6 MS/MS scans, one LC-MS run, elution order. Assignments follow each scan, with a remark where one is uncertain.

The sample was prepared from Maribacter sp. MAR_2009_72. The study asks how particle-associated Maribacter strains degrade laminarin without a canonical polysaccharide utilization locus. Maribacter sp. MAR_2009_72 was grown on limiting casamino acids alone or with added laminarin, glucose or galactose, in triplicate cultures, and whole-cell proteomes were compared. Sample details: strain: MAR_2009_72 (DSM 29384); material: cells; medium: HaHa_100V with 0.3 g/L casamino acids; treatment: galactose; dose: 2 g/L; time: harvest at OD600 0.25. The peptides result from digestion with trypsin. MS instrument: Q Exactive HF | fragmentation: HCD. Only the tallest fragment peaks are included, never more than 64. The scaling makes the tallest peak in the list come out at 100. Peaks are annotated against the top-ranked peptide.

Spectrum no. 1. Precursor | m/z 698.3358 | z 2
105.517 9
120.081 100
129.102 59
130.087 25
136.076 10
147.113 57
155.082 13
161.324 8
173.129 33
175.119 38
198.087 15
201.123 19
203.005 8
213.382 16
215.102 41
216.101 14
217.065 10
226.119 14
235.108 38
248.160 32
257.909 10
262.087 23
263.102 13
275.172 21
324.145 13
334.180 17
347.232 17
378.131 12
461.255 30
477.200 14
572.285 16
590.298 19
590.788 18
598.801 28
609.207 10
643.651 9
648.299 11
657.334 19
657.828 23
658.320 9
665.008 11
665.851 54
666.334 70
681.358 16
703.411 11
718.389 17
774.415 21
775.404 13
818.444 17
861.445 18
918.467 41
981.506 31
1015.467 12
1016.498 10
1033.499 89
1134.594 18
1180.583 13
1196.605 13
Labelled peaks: y_1 147.11, y_3 275.17, y_4 461.26, y_5 590.30, y_6 718.39, y_10 1134.59, b_2 262.09, y_1-18 129.10, y_1-17 130.09, y_2-17 201.12, y_5-18 572.29, y_9-17 1016.50, b_2-64 198.09, p-64^2 666.33
Proposed sequence: M[+15.9949]NTDSLKEWGAK (confidence 0.99)

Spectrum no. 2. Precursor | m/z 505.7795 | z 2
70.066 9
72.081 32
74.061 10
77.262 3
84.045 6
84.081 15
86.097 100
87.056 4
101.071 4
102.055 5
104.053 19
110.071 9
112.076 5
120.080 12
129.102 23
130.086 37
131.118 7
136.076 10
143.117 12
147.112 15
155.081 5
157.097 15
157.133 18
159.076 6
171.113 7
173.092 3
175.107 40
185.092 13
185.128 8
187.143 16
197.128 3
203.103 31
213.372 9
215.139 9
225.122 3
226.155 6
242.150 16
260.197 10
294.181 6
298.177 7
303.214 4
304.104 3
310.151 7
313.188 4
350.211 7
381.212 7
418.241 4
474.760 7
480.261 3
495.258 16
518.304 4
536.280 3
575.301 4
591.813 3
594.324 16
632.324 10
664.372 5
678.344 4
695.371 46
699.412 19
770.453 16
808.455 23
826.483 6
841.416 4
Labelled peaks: y_1 147.11, y_2 294.18, y_3 381.21, y_4 495.26, y_5 594.32, y_6 695.37, y_7 808.46, b_2 203.10, y_1-18 129.10, y_1-17 130.09, y_6-17 678.34, b_2-18 185.09, b_3-18 298.18, a_1 74.06, a_2 175.11, int. TI-28 187.14, int. TI-18 197.13, int. TI 215.14, imm(V) 72.08, imm(K-17) 84.08, imm(L/I) 86.10, imm(N) 87.06, imm(F) 120.08
Proposed sequence: TTITVNSFK (confidence 0.99)

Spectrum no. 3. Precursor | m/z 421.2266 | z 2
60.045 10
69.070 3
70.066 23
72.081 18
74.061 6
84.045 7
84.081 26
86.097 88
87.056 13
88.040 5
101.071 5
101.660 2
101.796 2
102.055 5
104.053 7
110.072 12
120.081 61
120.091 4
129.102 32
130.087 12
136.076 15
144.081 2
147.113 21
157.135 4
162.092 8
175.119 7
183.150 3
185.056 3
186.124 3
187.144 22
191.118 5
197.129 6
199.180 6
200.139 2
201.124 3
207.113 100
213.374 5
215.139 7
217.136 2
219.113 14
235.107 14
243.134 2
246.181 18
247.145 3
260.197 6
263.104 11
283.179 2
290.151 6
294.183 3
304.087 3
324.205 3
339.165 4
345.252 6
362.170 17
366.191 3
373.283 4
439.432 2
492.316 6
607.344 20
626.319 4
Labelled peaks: y_1 147.11, y_2 246.18, y_3 345.25, y_4 492.32, y_5 607.34, b_2 235.11, y_1-18 129.10, y_1-17 130.09, a_1 60.05, a_2 207.11, int. DFV 362.17, imm(V) 72.08, imm(K-17) 84.08, imm(D) 88.04, imm(F) 120.08
Proposed sequence: SFDFVVK (confidence 0.99)

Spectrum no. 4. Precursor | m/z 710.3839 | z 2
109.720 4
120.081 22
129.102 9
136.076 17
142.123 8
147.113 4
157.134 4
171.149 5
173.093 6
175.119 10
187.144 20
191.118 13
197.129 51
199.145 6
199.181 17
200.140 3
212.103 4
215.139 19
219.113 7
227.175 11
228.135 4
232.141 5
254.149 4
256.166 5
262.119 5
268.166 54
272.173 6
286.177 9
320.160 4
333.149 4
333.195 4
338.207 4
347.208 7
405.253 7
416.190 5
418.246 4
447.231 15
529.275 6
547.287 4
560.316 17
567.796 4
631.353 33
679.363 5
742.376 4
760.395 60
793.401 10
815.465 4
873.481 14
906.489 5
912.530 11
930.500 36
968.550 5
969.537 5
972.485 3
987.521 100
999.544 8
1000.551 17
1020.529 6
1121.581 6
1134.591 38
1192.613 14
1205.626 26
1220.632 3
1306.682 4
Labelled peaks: y_1 175.12, y_2 232.14, y_4 447.23, y_5 560.32, y_6 631.35, y_7 760.40, y_8 873.48, y_9 930.50, y_10 987.52, y_11 1134.59, y_11^2 567.80, y_12 1205.63, y_13 1306.68, b_2 215.14, b_3 286.18, b_6 547.29, b_2-18 197.13, b_3-18 268.17, b_6-18 529.28, a_2 187.14, int. TA 173.09, int. AF-28 191.12, int. LN-28 200.14, int. AF 219.11, int. LN 228.14, int. FGG 262.12, int. TAF 320.16, imm(F) 120.08
Proposed sequence: ITAFGGIEALNTGR (confidence 0.50); else LTAFGGIEALNTGR (confidence 0.50)
The sequence fits with Ile and with Leu.

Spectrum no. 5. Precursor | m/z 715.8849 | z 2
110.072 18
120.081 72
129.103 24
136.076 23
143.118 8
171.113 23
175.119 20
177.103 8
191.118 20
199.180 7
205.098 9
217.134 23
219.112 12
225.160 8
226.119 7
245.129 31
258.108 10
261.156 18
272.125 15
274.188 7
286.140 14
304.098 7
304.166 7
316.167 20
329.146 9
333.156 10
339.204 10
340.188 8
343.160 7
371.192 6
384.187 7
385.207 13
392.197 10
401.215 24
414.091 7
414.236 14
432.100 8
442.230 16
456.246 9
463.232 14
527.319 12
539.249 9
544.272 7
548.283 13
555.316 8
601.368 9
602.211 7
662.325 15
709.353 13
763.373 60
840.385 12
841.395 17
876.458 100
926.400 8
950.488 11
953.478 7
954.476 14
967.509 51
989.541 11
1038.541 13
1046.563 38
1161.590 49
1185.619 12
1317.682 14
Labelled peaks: y_1 175.12, y_3 401.22, y_4 548.28, y_5 662.33, y_6 763.37, y_7 876.46, y_8 989.54, y_9 1046.56, y_10 1161.59, y_12 1317.68, b_2 171.11, b_4 385.21, b_5 442.23, b_6 555.32, y_3-17 384.19, a_2 143.12, a_5 414.24, a_6 527.32, int. FP-28 217.13, int. FP 245.13, int. GVD 272.13, int. DGI 286.14, int. GVDG 329.15, imm(F) 120.08
Proposed sequence: IGVDGIITNFPER (confidence 0.99)

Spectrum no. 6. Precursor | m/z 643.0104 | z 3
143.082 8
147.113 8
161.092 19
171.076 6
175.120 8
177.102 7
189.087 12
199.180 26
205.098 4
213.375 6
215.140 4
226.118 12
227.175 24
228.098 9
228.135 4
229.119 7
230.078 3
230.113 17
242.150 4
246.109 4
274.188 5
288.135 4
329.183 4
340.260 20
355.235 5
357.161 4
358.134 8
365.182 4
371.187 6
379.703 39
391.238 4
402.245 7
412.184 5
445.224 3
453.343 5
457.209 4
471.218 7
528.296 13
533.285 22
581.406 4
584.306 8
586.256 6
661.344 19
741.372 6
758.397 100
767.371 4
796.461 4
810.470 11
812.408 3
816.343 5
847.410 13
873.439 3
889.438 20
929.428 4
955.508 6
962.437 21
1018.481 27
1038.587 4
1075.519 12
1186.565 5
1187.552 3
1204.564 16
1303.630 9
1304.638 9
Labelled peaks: y_1 175.12, y_2 274.19, y_3 402.25, y_4 533.29, y_5 661.34, y_6 758.40, y_6^2 379.70, y_7 889.44, y_7^2 445.22, y_8 1018.48, b_2 227.18, b_3 340.26, b_4 453.34, b_5 581.41, b_7 810.47, b_9 1038.59, y_6-17 741.37, y_6-17^2 371.19, a_2 199.18, int. PQ 226.12, int. QV 228.14, int. VE 229.12, int. ND 230.08, int. IQ 242.15, int. LIQ 355.24, int. MPQ 357.16, int. QND 358.13, int. VEMP 457.21, int. IQND 471.22
Proposed sequence: IILIQNDVEMPQMQVR (confidence 0.99)
Probably mixed in: TSGFTQVEIDGFDHMLK, charge 3, m/z 642.31; its peaks: y_1 147.11, b_2 189.09, b_3 246.11, y_3 391.24, y_4 528.30, y_7 847.41, y_8 962.44, y_9 1075.52, y_10 1204.56, y_11 1303.63